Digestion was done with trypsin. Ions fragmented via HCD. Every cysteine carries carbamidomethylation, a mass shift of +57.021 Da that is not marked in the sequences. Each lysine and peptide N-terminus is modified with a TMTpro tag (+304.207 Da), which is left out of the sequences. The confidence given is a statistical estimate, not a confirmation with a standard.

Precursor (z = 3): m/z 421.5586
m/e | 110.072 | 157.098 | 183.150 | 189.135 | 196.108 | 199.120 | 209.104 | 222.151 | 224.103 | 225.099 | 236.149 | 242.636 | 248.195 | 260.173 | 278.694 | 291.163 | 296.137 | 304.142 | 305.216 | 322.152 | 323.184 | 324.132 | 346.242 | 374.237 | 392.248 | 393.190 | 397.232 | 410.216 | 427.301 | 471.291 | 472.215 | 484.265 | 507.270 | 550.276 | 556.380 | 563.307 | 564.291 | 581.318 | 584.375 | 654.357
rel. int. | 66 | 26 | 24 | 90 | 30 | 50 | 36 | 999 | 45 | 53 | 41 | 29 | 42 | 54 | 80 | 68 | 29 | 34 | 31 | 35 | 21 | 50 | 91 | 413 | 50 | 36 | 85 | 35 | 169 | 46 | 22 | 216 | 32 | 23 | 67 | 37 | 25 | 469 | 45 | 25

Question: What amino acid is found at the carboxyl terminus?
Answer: It is arginine (R).

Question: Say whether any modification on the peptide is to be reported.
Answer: Reportable modification: yes; phosphorylation on S1.

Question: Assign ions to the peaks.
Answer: y4 (581.318), y4++ (291.163), b1 (472.215), y4-H2O (563.307), y4-NH3 (564.291), b2-H3PO4 (471.291), b3-H3PO4 (584.375), a3 (654.357), tag ion (305.216)

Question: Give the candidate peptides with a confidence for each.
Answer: S[Phospho]PIYRSR (0.98)

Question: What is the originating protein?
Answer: tRNA (32-2'-O)-methyltransferase regulator THADA (Thada, A8C756), residues 1348 to 1354.